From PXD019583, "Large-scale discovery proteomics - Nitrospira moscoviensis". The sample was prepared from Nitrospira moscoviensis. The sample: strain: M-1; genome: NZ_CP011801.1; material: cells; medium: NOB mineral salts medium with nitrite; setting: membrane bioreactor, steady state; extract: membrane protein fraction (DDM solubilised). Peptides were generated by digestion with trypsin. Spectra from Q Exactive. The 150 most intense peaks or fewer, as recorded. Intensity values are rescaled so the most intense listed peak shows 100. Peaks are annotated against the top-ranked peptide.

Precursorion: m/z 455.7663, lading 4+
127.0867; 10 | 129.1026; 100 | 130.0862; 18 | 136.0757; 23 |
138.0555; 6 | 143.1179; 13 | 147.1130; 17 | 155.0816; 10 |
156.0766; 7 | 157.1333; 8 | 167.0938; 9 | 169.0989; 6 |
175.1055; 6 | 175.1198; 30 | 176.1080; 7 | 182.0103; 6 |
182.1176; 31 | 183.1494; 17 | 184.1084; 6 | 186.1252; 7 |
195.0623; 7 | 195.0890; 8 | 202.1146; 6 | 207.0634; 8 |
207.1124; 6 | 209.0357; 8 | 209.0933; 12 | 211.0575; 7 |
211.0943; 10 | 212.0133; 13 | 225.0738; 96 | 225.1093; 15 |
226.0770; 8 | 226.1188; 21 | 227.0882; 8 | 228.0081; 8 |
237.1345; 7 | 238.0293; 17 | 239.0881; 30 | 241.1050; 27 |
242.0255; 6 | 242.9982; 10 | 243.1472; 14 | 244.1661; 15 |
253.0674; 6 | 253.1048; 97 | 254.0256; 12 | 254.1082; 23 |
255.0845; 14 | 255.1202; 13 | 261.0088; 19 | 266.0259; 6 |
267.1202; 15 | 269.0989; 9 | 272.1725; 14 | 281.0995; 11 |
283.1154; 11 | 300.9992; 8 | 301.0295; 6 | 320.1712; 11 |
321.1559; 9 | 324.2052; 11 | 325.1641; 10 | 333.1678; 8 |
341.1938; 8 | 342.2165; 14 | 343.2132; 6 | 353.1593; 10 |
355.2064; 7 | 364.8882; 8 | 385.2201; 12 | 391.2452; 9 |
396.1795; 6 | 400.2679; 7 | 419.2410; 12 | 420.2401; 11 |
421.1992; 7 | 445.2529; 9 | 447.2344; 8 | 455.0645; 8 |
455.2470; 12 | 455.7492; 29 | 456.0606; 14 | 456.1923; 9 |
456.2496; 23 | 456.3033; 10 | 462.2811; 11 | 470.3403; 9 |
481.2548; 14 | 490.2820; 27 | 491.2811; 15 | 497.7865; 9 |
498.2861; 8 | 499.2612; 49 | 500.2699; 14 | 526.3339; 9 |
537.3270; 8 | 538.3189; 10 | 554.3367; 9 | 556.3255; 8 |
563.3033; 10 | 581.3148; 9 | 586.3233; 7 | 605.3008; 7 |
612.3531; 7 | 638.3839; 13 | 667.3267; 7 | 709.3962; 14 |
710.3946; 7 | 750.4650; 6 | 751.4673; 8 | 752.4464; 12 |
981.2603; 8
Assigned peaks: {"147.11": "y1", "341.19": "y3", "499.26": "y5", "167.09": "y5^3+", "612.35": "y6", "709.40": "y7", "355.21": "y7^2+", "237.13": "y7^3+", "243.15": "b2", "342.22": "b3", "526.33": "b5", "556.33": "b11^2+", "129.10": "y1-H2O", "130.09": "y1-NH3", "481.25": "y5-H2O", "226.12": "b2-NH3", "324.21": "b3-H2O", "710.39": "y7 isotope"}
First choice: NKVALKGPTTTPIGTGHK [90%]
Calculated monoisotopic mass: 1819.0316 Da; Mass error: +2.5 ppm; Share of listed intensity explained: 21%; Cleavages seen: 8 of 17; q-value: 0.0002; Measured neutral mass: 1819.036 Da; Stretches of unproven order: N1-K2, A4-L5, K6-T11, G14-T15, G16-H17